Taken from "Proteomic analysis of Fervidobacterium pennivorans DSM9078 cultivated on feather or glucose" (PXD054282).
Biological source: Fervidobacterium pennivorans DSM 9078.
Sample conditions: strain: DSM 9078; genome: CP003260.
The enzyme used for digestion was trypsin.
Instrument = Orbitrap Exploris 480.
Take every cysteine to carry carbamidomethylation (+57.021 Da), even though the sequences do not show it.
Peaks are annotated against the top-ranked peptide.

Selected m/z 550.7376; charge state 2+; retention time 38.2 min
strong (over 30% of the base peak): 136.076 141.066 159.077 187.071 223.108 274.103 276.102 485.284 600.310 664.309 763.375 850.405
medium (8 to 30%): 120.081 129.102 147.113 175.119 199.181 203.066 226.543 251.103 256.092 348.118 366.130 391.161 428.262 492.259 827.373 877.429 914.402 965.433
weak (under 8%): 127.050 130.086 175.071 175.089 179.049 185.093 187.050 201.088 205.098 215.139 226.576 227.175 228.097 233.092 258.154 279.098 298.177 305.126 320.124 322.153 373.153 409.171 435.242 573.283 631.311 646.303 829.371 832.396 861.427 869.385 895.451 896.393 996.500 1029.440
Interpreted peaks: 175.119: y1, 322.153: y2, 435.242: y3, 492.259: y4, 664.309: y6, 827.373: y7, 914.402: y8, 1029.440: y9, 187.071: b2, 274.103: b3, 258.154: y2-CH4SO, 305.126: y2-NH3, 428.262: y4-CH4SO, 485.284: y5-CH4SO, 600.310: y6-CH4SO, 646.303: y6-H2O, 763.375: y7-CH4SO, 850.405: y8-CH4SO, 896.393: y8-H2O, 965.433: y9-CH4SO, 256.092: b3-H2O, 159.077: a2, 348.118: internal DSY-H2O, 366.130: internal DSY, 136.076: imm. Y
Plausible peptides:
- ADSYDGGLM[Oxidation]R [0.99]
Chemical formula: C44H69N13O18S
Calculated mass: 1099.4604 Da
Share of listed intensity explained: 62%
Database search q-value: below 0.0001
Species: Fervidobacterium pennivorans
Precursor neutral mass: 1099.461 Da